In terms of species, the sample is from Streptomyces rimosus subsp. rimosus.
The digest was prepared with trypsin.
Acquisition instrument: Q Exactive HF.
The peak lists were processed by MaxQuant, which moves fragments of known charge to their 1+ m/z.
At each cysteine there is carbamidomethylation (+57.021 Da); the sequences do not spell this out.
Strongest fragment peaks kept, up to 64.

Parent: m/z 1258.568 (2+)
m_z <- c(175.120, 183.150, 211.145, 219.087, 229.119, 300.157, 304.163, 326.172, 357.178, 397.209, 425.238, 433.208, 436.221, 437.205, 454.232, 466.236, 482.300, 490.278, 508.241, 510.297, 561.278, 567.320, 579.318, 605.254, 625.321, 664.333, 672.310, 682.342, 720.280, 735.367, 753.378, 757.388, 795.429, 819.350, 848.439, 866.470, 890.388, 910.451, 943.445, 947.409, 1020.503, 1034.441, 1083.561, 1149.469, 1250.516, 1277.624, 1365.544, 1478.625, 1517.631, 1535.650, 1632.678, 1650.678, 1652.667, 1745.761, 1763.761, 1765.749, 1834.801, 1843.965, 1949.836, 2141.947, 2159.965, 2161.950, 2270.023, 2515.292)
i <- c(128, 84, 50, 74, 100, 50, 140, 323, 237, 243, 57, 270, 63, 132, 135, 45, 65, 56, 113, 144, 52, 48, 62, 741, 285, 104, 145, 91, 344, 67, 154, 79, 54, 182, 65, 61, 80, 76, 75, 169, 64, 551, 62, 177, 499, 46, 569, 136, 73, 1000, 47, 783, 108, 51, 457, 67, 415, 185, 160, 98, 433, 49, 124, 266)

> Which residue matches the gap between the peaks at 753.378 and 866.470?
It works out to 113.092, which fits leucine or isoleucine (L/I) (residue mass 113.084).

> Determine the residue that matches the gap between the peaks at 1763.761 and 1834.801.
The step is 71.040; alanine (A) has residue mass 71.037 and matches it.

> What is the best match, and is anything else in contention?
LDQPLDALDGLDTDSGAVDGDEER, probability 99%

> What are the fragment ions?
175.12 -> y1, 183.15 -> internal-PL-CO, 211.15 -> internal-PL, 229.12 -> b2, 300.16 -> internal-LDA, 304.16 -> y2, 326.17 -> internal-PLD, 357.18 -> b3, 397.21 -> internal-PLDA, 433.21 -> y3, 436.22 -> b4-H2O, 437.21 -> b4-NH3, 454.23 -> b4, 510.30 -> internal-PLDAL, 567.32 -> b5, 605.25 -> y5, 625.32 -> internal-PLDALD, 664.33 -> b6-H2O, 682.34 -> b6, 720.28 -> y6, 735.37 -> b7-H2O, 753.38 -> b7, 819.35 -> y7, 866.47 -> b8, 890.39 -> y8, 947.41 -> y9, 1020.50 -> b10-H2O, 1034.44 -> y10, 1149.47 -> y11, 1250.52 -> y12, 1365.54 -> y13, 1478.63 -> y14, 1517.63 -> y15-H2O, 1535.65 -> y15, 1632.68 -> y16-H2O, 1650.68 -> y16, 1745.76 -> y17-H2O, 1763.76 -> y17, 1834.80 -> y18, 1949.84 -> y19, 2141.95 -> y21-H2O, 2159.97 -> y21, 2270.02 -> y22-H2O

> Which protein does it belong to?
DUF5063 domain-containing protein (SRIMR7_18115, A0ABY3Z1S4), residues 176 to 199.

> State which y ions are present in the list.
y1, y2, y3, y5, y6, y7, y8, y9, y10, y11, y12, y13, y14, y15, y16, y17, y18, y19 and y21.

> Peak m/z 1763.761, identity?
mz=1763.761; ion=y17; description=the last 17 residues (LDGLDTDSGAVDGDEER), charge 1+

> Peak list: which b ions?
b2, b3, b4, b5, b6, b7 and b8.